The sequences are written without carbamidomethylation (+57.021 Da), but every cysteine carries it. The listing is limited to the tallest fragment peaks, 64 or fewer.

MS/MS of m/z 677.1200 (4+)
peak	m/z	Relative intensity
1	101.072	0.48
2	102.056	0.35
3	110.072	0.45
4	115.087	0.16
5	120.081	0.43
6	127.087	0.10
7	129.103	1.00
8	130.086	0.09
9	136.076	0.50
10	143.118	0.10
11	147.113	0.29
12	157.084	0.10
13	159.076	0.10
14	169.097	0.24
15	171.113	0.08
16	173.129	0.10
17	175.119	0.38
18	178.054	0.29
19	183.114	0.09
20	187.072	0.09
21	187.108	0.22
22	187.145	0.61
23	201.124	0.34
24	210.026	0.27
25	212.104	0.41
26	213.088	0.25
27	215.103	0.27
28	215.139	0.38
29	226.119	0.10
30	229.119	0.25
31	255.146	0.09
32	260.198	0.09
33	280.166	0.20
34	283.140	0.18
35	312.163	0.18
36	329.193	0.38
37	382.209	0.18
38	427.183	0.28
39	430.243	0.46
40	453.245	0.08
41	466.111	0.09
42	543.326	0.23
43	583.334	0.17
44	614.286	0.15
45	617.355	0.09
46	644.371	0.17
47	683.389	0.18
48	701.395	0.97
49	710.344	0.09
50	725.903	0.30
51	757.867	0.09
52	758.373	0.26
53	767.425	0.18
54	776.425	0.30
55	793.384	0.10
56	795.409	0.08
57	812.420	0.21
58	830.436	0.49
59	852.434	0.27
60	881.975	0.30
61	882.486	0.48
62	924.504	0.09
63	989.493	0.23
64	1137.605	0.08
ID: GPQVALKGSRVDIETPNLEGTLTGPR (confidence 0.99)
Formula: C116H197N35O39
Theoretical neutral mass: 2704.4508 Da
Error: +0.0 ppm
Cleavages seen: 13 of 25
From protein: Neuroblast differentiation-associated protein AHNAK (AHNAK, Q09666)
Residues: 531-556
Measured neutral mass: 2704.451 Da
Order not fixed by the main ion series: G1-Q3, L6-E14, P16-N17, G24-P25
Marked peaks: y1 (175.12), y3 (329.19), y4 (430.24), y5 (543.33), y6 (644.37), y7 (701.40), y8 (830.44), b3 (283.14), b4 (382.21), b5 (453.25), b14++ (725.90), b15++ (776.43), b17++ (881.98), y3-NH3 (312.16), y7-H2O (683.39), y8-H2O (812.42), b15-H2O++ (767.43), a2 (127.09), a3 (255.15), Imm-Q (101.07), Imm-E (102.06)

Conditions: Origin (species): Homo sapiens. The sample: material: peripheral blood mononuclear cells; treatment: untreated control; extract: cytoplasmic proteins; method: LC-MS/MS, Q Exactive. Proteolytic enzyme: trypsin. Peptides were fragmented with HCD.